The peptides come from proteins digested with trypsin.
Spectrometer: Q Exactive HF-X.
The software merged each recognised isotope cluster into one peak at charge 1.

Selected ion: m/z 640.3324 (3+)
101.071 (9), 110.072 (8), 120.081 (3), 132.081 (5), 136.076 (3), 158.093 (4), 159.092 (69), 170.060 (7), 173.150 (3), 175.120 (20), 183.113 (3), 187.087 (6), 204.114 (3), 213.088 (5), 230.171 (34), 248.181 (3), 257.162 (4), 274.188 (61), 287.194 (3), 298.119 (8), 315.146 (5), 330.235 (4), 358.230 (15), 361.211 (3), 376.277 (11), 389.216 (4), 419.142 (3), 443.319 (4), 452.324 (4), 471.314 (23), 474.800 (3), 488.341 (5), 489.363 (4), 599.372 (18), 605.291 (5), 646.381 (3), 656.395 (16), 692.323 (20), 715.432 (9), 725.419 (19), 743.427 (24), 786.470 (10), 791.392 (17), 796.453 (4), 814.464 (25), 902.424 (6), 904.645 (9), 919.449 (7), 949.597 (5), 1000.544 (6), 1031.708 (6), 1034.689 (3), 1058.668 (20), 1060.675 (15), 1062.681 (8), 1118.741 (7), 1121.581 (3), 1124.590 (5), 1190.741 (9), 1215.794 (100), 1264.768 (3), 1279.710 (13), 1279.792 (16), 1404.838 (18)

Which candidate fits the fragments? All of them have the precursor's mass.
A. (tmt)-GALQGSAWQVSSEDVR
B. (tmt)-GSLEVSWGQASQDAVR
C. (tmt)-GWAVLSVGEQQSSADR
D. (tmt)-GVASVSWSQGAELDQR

A, which is (tmt)-GALQGSAWQVSSEDVR. For the b and y ions, the match counts are 15 for A, 4 for B, 2 for C and 2 for D.

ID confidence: 99%
Peaks accounted for:
- Imm-Q, 101.071
- y1-NH3+, 158.093
- Imm-W, 159.092
- y1+, 175.120
- whole tag, 230.171
- y2-NH3+, 257.162
- y2+, 274.188
- b1+, 287.194
- internal-WQ, 315.146
- a2+, 330.235
- b2+, 358.230
- y3+, 389.216
- internal-SSED, 419.142
- a3+, 443.319
- b3+, 471.314
- b4+, 599.372
- y5+, 605.291
- b5+, 656.395
- y6+, 692.323
- a6+, 715.432
- b6-H2O+, 725.419
- b6+, 743.427
- a7+, 786.470
- y7+, 791.392
- b7-H2O+, 796.453
- b7+, 814.464
- y8-NH3+, 902.424
- y8+, 919.449
- b8+, 1000.544